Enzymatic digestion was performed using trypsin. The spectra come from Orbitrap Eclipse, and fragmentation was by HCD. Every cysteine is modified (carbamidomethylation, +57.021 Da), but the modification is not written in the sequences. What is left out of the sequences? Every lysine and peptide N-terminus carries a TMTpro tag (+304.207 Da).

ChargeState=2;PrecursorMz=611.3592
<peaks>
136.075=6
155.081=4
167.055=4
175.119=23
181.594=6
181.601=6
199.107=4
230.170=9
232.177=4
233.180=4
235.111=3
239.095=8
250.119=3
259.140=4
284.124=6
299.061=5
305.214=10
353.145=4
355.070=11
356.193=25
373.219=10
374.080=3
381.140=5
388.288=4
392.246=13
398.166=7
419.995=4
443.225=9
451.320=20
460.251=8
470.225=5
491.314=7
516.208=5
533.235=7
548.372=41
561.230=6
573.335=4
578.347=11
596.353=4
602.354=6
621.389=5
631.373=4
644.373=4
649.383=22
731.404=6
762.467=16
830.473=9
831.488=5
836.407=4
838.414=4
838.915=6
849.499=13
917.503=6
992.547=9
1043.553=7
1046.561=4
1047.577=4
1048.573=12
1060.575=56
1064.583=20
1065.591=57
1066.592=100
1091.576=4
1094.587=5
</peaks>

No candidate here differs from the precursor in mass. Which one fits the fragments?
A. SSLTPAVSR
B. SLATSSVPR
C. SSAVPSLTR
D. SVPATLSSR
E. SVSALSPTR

Candidate E. Number of matched b and y ions: 3 for A, 3 for B, 5 for C, 5 for D and 13 for E.

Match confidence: 99%
Peak annotations: y1 = 175.119, y2-NH3 = 259.140, cleaved tag = 305.214, y3-NH3 = 356.193, y3 = 373.219, b1 = 392.246, y4-NH3 = 443.225, y4 = 460.251, b2 = 491.314, y5 = 573.335, b3 = 578.347, prec-H2O^2+ = 602.354, a4 = 621.389, b4-H2O = 631.373, y6 = 644.373, b4 = 649.383, y7 = 731.404, b5 = 762.467, y8 = 830.473, b6-H2O = 831.488, b6 = 849.499